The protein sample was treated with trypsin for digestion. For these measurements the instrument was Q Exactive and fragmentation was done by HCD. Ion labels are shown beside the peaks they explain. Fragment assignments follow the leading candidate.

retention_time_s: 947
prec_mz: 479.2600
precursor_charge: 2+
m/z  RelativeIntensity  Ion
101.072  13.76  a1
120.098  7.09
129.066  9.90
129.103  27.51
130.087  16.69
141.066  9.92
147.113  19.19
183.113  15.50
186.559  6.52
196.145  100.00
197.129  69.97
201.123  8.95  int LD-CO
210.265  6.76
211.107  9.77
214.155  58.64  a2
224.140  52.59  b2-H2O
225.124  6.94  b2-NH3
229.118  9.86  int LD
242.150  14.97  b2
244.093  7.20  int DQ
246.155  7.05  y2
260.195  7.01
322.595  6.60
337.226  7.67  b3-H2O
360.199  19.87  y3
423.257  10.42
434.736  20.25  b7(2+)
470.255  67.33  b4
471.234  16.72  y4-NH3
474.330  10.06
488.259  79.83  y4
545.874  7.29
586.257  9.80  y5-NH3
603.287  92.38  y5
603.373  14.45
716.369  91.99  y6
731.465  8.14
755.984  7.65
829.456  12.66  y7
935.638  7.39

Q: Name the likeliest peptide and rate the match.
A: QLLDQNRA
P(correct): 99%

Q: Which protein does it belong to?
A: Fibrinogen alpha chain isoform X1 (fga, A0A1S3SBW9), residues 87 to 94 (other genes whose proteins hold it: 1).

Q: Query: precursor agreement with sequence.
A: Calculated m/z 479.2592 implies an error of +1.6 ppm.

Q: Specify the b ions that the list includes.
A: b2, b4 and b7.

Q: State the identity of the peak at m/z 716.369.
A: The identity of the m/z 716.369 peak is y6: the last 6 residues (LDQNRA), charge 1+.